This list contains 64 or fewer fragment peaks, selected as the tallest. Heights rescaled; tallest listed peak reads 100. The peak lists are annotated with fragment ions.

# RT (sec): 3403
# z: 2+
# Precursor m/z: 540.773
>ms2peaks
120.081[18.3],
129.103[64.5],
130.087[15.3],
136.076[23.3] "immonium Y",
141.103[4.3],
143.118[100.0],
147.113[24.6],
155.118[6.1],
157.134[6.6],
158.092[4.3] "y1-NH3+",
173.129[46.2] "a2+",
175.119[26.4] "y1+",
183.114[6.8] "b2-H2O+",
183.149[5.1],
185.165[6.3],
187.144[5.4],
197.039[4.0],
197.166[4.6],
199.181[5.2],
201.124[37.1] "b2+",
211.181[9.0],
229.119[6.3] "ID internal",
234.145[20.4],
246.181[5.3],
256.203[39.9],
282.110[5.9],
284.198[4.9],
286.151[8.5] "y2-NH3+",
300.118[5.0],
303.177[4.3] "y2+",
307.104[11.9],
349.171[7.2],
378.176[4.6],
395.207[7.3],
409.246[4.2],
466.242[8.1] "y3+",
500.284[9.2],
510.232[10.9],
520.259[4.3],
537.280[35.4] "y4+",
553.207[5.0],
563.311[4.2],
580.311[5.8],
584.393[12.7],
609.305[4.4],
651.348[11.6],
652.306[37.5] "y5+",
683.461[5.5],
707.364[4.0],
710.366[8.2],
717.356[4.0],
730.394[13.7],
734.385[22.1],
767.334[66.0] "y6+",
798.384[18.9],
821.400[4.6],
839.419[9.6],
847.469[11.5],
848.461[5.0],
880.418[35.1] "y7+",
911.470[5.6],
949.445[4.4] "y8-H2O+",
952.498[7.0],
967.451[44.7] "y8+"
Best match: LSIDDAYQR
Confidence: 90%
Alternatives: none
Molecular formula: C46H73N13O17 | Monoisotopic mass: 1079.5247 Da | Matched intensity: 40% | Observed mass: 1079.531 Da | Order not fixed by the main ion series: none

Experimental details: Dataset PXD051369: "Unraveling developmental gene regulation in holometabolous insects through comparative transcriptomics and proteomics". The biological material was derived from Bombyx mori. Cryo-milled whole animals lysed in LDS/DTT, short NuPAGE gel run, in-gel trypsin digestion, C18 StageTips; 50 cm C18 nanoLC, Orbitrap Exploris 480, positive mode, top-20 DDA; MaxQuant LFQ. Experimental condition: material: whole animal; time: pupa, day 3 post-pupation; stage: pupa. Proteolysis was carried out with trypsin. Fragment spectra were generated by HCD and measured on Orbitrap Exploris 480.